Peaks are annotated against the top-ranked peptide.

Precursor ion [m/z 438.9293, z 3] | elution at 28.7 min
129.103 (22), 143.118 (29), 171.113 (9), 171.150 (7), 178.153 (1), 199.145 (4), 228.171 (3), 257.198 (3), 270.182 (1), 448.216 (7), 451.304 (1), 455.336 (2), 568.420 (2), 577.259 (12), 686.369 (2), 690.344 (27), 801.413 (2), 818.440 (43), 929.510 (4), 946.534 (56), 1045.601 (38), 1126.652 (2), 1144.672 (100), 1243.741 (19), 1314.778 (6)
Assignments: y4 = 448.216 | y5 = 577.259 | y6 = 690.344 | y7 = 818.440 | y8 = 946.534 | y9 = 1045.601 | y10 = 1144.672 | y11 = 1243.741 | b2 = 171.113 | b3 = 270.182 | y7-NH3 = 801.413 | y8-NH3 = 929.510 | y10-H2O = 1126.652 | a2 = 143.118 | parent = 1314.778 | internal-VV-CO = 171.150 | internal-VV = 199.145 | internal-VK = 228.171 | internal-KK = 257.198 | internal-VVKK = 455.336
Ranking:
1. AVVVKKIETRDG (prob. 99%)
Mods: none; Elemental formula: C57H103N17O18; Mass error: -0.5 ppm; Explained intensity: 93%; Backbone bonds with an ion: 8 of 11; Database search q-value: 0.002; Protein match: Keratin, type II cytoskeletal 8 (KRT8, P05787); Position in protein: 460-471; Species: Homo sapiens; Measured neutral mass: 1313.766 Da

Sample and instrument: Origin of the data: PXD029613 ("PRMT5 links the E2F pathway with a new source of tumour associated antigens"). The sample comes from Homo sapiens. Conditions of this sample: strain: HCT116; material: colon cancer cells. Was there a digestion step? No, the peptides were measured without protease treatment. The instrument in this experiment was Orbitrap Fusion Lumos.